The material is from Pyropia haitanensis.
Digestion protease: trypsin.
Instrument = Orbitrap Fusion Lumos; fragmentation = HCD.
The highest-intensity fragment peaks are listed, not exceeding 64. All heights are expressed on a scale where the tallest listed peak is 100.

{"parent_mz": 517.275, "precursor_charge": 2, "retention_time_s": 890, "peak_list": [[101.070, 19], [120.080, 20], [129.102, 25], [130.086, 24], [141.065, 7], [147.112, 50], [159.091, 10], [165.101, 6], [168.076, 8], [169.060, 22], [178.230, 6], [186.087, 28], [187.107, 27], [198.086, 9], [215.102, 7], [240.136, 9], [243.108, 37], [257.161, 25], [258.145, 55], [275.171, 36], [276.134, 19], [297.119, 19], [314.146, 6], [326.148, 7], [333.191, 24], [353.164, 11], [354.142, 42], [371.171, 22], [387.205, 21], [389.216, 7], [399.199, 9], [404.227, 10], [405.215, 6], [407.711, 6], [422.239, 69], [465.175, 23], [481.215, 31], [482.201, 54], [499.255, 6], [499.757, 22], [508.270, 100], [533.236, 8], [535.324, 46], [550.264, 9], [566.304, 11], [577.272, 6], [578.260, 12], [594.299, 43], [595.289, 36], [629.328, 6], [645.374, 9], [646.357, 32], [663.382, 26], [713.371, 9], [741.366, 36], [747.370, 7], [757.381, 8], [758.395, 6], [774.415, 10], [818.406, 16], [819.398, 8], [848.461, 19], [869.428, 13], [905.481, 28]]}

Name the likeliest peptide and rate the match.
#1 QGGQQLFQK | firm

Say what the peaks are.
- 147.11: y1
- 275.17: y2
- 422.24: y3
- 535.32: y4
- 663.38: y5
- 848.46: y7
- 905.48: y8
- 186.09: b2
- 243.11: b3
- 371.17: b4
- 129.10: y1-H2O
- 130.09: y1-NH3
- 257.16: y2-H2O
- 258.15: y2-NH3
- 404.23: y3-H2O
- 405.22: y3-NH3
- 646.36: y5-NH3
- 774.42: y6-NH3
- 168.08: b2-H2O
- 169.06: b2-NH3
- 354.14: b4-NH3
- 481.22: b5-H2O
- 482.20: b5-NH3
- 594.30: b6-H2O
- 595.29: b6-NH3
- 741.37: b7-H2O
- 869.43: b8-H2O
- 101.07: a1
- 508.27: p-H2O^2
- 276.13: int. FQ
- 314.15: int. GQQ
- 389.22: int. QLF
- 120.08: imm. F

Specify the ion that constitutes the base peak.
The ion observed at m/z 508.270 is p-H2O^2. It represents the whole peptide after loss of water.

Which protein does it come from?
Allophycocyanin alpha chain (apcA, P59856, Pyropia yezoensis), residues 53 to 61 (other genes whose proteins hold it: 1).

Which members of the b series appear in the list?
b2, b3 and b4.